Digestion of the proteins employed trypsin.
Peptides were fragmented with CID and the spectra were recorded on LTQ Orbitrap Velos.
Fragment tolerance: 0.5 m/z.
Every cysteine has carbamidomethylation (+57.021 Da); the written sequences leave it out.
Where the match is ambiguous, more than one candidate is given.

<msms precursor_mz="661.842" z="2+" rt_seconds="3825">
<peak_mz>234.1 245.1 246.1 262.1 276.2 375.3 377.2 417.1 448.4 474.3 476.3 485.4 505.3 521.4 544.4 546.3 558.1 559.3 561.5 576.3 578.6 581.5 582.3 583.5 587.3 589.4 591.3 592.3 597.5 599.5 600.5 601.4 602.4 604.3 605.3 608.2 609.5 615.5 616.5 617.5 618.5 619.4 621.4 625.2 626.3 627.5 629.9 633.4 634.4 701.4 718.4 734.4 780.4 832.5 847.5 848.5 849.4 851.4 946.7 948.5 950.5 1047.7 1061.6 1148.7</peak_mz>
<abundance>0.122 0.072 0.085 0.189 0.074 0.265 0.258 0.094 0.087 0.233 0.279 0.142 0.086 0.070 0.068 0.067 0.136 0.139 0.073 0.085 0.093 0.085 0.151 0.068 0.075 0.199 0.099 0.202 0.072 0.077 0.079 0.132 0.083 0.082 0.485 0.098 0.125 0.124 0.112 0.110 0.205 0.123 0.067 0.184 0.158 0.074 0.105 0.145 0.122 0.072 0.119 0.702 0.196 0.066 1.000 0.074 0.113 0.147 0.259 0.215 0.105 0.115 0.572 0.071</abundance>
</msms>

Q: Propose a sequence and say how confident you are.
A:
- NFDVLEMVVTR, probability 99%

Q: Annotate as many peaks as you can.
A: b2-NH3 at 245.1; b2 at 262.1; y2 at 276.2; y3 at 375.3; b3 at 377.2; y4 at 474.3; b4 at 476.3; y5-H2O at 587.3; b5 at 589.4; y5 at 605.3; b6-NH3 at 701.4; b6 at 718.4; y6 at 734.4; b7-NH3 at 832.5; y7 at 847.5; y7 isotope at 848.5; b7 at 849.4; y8 at 946.7; b8 at 948.5; b9 at 1047.7; y9 at 1061.6; b10 at 1148.7

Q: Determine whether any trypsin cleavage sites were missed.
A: None.

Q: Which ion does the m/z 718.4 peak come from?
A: Ion b6 is the peak at m/z 718.4: the first 6 residues (NFDVLE), charge 1+.

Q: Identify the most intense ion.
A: m/z 847.5 is due to y7, that is, the last 7 residues (LEMVVTR), charge 1+.